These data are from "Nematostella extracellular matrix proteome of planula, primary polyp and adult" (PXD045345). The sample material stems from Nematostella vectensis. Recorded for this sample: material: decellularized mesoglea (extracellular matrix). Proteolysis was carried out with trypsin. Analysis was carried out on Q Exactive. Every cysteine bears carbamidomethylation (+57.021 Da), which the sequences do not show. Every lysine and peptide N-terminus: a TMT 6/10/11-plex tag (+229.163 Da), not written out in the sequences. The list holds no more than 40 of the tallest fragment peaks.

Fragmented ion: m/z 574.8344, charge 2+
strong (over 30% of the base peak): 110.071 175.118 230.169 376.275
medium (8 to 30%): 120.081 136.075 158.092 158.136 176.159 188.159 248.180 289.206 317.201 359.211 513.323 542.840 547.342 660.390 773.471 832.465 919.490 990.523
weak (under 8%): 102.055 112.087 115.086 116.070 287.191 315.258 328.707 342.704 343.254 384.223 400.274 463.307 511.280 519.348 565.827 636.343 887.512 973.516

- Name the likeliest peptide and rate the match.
  1) SPVFINSR, very strong

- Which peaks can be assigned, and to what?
  intact tag	230.169
y1+	175.118
y7+	832.465
b4+	660.390
Imm-F	120.081
b1+	317.201
b3+	513.323
a1+	289.206
b5+	773.471
y1-NH3+	158.092
Imm-R-NH3	112.087
prec-H2O++	565.827
y5+	636.343
b6+	887.512

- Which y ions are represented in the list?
  y1, y5 and y7.